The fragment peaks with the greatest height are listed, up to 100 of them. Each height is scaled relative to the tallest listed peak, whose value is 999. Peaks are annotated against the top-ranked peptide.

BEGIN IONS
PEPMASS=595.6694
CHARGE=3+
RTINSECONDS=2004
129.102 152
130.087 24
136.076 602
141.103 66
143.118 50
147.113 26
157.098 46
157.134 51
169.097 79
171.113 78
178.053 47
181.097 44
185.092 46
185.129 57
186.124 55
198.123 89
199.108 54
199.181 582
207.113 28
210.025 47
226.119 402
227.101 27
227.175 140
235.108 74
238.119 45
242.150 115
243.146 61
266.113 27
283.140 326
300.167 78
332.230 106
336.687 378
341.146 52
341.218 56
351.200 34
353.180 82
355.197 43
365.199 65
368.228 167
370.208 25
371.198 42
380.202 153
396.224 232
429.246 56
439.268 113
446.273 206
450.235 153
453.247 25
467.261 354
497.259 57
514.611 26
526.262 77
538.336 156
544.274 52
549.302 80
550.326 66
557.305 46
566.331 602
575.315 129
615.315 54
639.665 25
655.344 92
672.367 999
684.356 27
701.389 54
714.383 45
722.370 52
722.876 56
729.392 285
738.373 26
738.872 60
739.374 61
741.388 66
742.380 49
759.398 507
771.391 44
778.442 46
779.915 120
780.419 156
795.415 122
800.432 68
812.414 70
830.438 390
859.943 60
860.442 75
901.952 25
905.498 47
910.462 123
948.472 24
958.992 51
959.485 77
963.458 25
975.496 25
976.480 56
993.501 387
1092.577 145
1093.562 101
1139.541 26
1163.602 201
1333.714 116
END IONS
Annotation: y5 at 672.367, imm Y at 136.076, internal PQGLAV at 566.331, a2 at 199.181, y6 at 759.398, internal PQ at 226.119, y7 at 830.438, y8 at 993.501, y5++ at 336.687, internal PQGLA at 467.261, internal PQG at 283.140, internal LPQG at 396.224, y3 at 446.273, y10 at 1163.602, y14++ isotope at 780.419, y6++ at 380.202, y1-H2O at 129.102, y9 at 1092.577, b2 at 227.175, y4 at 575.315, y14++ at 779.915, y12 at 1333.714, internal GLA at 242.150, y2 at 332.230, y5-NH3 at 655.344, internal PQ-CO at 198.123, internal GL at 171.113, internal NK(cam) at 300.167, internal PENK(cam) at 526.262, internal YA at 235.108, y6-H2O at 741.388, internal LA at 185.129, y8++ at 497.259, y13-NH3++ at 722.876, y3-NH3 at 429.246, y8-NH3 at 976.480, internal GLAV at 341.218, internal PE-CO at 199.108, internal PEN at 341.146, internal LA-CO at 157.134, internal GL-CO at 143.118, y6-NH3 at 742.380, y4-H2O at 557.305, internal SP-CO at 157.098, internal SP at 185.092, y6-H2O++ at 371.198, internal YA-CO at 207.113, internal PE at 227.101, y1 at 147.113, internal QGLA at 370.208, y8-H2O at 975.496, y1-NH3 at 130.087
Interpretation: LLPQGLAVYASPENK(cam)K
Confidence in the match: 90%
Chemical formula: C81H133N21O24
Precursor mass error: +1.8 ppm
Bonds covered: 12 of 15
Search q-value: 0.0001
Taxon: Homo sapiens

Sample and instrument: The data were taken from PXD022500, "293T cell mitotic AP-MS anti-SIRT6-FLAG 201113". Species sampled: Homo sapiens. Recorded for this sample: strain: HEK293T; material: cells; treatment: paclitaxel (mitotic arrest); time: mitosis; medium: DMEM with 10% fetal bovine serum; extract: anti-FLAG immunoprecipitation, in-gel digest. Proteins were proteolysed with trypsin. Fragmentation was carried out by HCD, with Q Exactive HF as the instrument.